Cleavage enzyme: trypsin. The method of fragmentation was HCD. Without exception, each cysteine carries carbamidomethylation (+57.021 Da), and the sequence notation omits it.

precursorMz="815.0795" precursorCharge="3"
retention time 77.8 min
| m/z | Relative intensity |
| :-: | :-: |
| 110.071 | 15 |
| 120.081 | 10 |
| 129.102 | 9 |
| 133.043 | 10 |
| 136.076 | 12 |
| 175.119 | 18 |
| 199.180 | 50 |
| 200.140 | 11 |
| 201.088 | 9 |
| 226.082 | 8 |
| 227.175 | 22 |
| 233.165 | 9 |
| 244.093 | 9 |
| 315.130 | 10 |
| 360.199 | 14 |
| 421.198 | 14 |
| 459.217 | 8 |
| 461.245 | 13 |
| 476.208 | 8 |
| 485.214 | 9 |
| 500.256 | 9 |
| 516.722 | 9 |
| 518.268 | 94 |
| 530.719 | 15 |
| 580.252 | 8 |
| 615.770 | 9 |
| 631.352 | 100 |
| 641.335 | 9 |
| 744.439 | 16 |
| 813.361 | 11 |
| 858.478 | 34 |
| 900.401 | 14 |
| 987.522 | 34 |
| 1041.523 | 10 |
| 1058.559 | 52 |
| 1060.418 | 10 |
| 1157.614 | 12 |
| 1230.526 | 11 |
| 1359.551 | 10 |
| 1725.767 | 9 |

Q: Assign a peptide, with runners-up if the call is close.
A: ILPWHAGTYSCVAENILGTGQR
Estimated confidence: almost certain, 99%

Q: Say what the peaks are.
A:
m/z 110.071: immonium H
m/z 133.043: immonium C(cam)
m/z 136.076: immonium Y
m/z 175.119: y(1)
m/z 199.180: a(2)
m/z 201.088: internal-AE
m/z 226.082: internal-EN-H2O
m/z 227.175: b(2)
m/z 244.093: internal-EN
m/z 315.130: internal-AEN
m/z 360.199: y(3)
m/z 421.198: internal-PWH
m/z 461.245: y(4)
m/z 500.256: y(5)-H2O
m/z 518.268: y(5)
m/z 631.352: y(6)
m/z 744.439: y(7)
m/z 858.478: y(8)
m/z 987.522: y(9)
m/z 1058.559: y(10)

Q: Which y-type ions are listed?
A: y1, y3, y4, y5, y6, y7, y8, y9 and y10.

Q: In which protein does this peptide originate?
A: B-cell receptor CD22 (CD22, P20273), residues 386 to 407.

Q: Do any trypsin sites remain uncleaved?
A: No missed sites.

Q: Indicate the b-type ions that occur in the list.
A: b2.